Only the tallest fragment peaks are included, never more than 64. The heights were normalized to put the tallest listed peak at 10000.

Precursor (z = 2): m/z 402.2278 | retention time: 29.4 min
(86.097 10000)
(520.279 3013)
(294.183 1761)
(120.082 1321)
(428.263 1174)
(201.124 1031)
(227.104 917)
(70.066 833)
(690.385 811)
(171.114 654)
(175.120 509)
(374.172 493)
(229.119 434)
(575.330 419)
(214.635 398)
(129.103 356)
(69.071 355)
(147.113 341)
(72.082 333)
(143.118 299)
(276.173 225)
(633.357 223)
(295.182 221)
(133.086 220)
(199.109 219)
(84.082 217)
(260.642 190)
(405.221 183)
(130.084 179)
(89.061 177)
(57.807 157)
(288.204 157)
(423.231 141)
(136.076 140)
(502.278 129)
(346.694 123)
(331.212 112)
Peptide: DLFPVGR (confidence 95%)
Mods: none; Monoisotopic mass: 802.4337 Da; Error: +9.1 ppm; Intensity explained: 58%; Backbone bonds with an ion: 4 of 6; From protein: Quinone oxidoreductase-like protein 1 (CRYZL1, O95825); Location: 58-64; Species: Homo sapiens; Precursor neutral mass: 802.441 Da; Residues the ladder does not order: D1-L2, V5-G6
Ions assigned:
70.07  imm. P
72.08  imm. V
86.10  imm. L/I
120.08  imm. F
175.12  y1
201.12  a2
214.64  y4++
229.12  b2
331.21  y3
428.26  y4
575.33  y5

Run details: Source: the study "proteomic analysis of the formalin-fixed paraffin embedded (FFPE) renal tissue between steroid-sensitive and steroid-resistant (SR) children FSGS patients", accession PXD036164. Sample species: Homo sapiens. Sample details: material: kidney biopsy, formalin-fixed paraffin-embedded; clinical group: focal segmental glomerulosclerosis (children). Proteins were proteolysed with trypsin. Data were collected with HCD fragmentation on Q Exactive HF.